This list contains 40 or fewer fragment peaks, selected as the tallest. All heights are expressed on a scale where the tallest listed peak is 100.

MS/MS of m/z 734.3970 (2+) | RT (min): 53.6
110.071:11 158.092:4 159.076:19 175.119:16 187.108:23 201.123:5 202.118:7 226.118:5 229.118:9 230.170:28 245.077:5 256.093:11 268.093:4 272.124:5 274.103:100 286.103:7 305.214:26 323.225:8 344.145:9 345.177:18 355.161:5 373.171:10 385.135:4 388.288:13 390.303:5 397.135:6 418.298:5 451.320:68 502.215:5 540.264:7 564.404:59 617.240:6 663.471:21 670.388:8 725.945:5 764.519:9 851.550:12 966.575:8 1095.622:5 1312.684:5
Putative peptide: TGDVEDSTVLK(+304.21) (prob. 99%)
Modifications: a TMTpro tag on K11
Formula: C56[13C]7H107N13[15N]2O24
Theoretical neutral mass: 1466.7789 Da
Precursor mass error: +0.4 ppm
Share of listed intensity explained: 71%
Protein match: FAS-associated factor 1 (Faf1, P54731)
Protein positions: 146-156
Organism: Mus musculus
Identified fragments: 451.320 (y1); 564.404 (y2); 663.471 (y3); 764.519 (y4); 851.550 (y5); 966.575 (y6); 1095.622 (y7); 159.076 (b2); 274.103 (b3); 373.171 (b4); 502.215 (b5); 617.240 (b6); 256.093 (b3-H2O); 355.161 (b4-H2O); 345.177 (a4); 201.123 (TV internal); 229.118 (VE internal); 245.077 (ED internal); 272.124 (GDV internal); 344.145 (DVE internal); 305.214 (whole tag)

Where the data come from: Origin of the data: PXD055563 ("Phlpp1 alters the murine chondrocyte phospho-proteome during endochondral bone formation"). Sample origin: Mus musculus. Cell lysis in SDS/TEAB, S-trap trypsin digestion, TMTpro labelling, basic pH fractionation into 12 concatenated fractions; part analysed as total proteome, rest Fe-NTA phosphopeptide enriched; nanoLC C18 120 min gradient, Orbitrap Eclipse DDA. Experimental condition: material: chondrocytes; extract: total protein (unenriched); fraction: 08. The proteins had been digested by trypsin.